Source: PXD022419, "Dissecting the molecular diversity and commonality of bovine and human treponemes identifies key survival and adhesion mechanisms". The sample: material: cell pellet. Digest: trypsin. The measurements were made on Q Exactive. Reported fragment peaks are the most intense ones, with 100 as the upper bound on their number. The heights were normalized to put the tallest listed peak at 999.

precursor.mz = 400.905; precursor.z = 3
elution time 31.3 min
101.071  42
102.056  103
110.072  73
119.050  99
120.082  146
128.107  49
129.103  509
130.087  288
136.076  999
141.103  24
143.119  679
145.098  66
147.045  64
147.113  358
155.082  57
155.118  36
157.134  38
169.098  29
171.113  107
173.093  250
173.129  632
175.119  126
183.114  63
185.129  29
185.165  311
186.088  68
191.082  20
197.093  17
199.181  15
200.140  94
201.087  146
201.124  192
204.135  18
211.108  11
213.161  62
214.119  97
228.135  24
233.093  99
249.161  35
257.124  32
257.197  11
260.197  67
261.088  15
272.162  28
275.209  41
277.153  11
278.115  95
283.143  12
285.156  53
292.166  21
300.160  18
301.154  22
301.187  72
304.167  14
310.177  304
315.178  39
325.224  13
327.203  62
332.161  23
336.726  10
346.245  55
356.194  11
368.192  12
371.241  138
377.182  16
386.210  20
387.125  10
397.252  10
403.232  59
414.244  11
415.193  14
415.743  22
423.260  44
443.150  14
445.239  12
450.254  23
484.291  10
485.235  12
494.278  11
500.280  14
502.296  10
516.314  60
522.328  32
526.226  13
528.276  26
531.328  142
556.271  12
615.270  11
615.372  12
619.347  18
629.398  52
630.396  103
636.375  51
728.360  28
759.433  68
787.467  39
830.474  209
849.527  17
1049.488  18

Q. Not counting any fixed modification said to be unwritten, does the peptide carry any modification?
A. The answer is no.

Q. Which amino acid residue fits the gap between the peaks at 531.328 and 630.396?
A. The interval measures 99.068 and matches valine (V), residue mass 99.068.

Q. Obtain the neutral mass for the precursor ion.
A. Take the m/z, subtract 1.00728, multiply what remains by 3, and you get 1199.693 Da.

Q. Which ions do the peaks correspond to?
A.
147.113  y1 +K
275.209  y2 +K
346.245  y3 +A
531.328  y5 +GQ
630.396  y6 +V
759.433  y7 +E
830.474  y8 +A
415.743  y8^2
171.113  b2 +GL
129.103  y1-18
130.087  y1-17
257.197  y2-18
143.119  a2
257.124  internal GQA
272.162  internal SIA
285.156  internal VGQ
356.194  internal VGQA
101.071  imm Q
102.056  imm E

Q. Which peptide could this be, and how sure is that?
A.
* GLSIAEVGQAKK	99%

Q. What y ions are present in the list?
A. y1, y2, y3, y5, y6, y7 and y8.

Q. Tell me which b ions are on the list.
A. b2.

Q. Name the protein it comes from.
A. Protein translocase subunit SecD (secD, A0A0B7H0V4, Treponema phagedenis), residues 167 to 178.

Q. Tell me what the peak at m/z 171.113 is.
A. The peak at m/z 171.113 comes from b2, that is, the first 2 residues (GL), charge 1+.